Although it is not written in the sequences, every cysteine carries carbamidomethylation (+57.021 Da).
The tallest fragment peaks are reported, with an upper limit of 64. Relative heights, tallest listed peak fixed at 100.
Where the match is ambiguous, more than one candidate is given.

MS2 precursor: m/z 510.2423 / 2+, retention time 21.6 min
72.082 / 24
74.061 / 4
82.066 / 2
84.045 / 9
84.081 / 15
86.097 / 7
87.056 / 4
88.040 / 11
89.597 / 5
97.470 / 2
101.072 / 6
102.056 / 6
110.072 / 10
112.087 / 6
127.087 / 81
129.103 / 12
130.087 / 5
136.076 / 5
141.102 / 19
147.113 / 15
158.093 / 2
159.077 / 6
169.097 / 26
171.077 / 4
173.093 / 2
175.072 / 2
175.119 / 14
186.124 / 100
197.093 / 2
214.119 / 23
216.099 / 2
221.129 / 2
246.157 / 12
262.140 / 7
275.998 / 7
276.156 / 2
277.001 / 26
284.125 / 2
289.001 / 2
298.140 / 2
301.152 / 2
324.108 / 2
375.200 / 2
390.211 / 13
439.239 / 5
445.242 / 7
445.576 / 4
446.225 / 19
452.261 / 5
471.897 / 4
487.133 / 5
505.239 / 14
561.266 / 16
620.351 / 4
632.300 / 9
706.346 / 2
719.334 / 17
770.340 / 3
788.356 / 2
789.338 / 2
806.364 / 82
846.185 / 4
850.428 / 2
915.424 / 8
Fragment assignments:
y1 +R	175.119
y2 +A	246.157
y3 +E	375.200
y5 +GE	561.266
y6 +A	632.300
y7 +S	719.334
y8 +S	806.364
b2 +NV	214.119
b3 +S	301.152
y1-NH3	158.093
y8-H2O	788.356
y8-NH3	789.338
b2-NH3	197.093
b3-NH3	284.125
a1	87.056
a2	186.124
internal SA	159.077
internal SS	175.072
internal SAG	216.099
V immonium	72.082
E-H2O immonium	84.045
E immonium	102.056
R-NH3 immonium	112.087
Possible identities: {"NVSSAGEEAR": "very strong"}
Modifications: none | Formula: C39H66N14O18 | Mass error: +2.1 ppm | Matched intensity: 48% | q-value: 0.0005 | Species: Mus musculus | Order not shown by the fragments: N1-V2, G6-E7

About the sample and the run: Species sampled: Mus musculus. Recorded for this sample: genotype: wild type. Protease: trypsin. MS/MS on Q Exactive Plus, fragmentation by HCD.